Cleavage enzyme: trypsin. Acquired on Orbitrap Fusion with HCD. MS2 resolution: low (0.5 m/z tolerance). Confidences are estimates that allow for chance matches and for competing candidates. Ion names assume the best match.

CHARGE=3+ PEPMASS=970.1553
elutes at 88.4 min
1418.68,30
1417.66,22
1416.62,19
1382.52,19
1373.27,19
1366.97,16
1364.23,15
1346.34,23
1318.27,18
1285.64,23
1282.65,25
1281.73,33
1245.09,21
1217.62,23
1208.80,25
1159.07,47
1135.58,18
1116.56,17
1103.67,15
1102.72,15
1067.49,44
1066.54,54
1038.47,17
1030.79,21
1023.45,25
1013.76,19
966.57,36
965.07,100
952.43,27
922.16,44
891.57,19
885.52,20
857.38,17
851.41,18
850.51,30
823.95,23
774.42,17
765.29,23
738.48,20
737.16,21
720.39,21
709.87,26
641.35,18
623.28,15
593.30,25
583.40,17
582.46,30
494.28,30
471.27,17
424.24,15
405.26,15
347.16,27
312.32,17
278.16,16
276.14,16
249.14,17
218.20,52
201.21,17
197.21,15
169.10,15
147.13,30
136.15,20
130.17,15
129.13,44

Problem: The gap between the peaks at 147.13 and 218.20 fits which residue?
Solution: Gap of 71.07 observed, consistent with residue mass 71.04 for alanine (A).

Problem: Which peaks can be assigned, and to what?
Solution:
147.13: y1
218.20: y2
347.16: y3
494.28: y4
593.30: y5
1102.72: y10
1416.62: y13
774.42: y14++
823.95: y15++
922.16: y17++
276.14: b2
405.26: b3
850.51: b7
1066.54: b9
582.46: b10++
1023.45: b18++
1281.73: b23++
1346.34: b24++
129.13: y1-H2O
720.39: b6-NH3
1135.58: a10
851.41: b7 isotope
1067.49: b9 isotope

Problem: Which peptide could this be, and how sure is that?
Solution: KFEQGFITDPVVMSLNHTVGDVFEAK
Probability correct: 0.99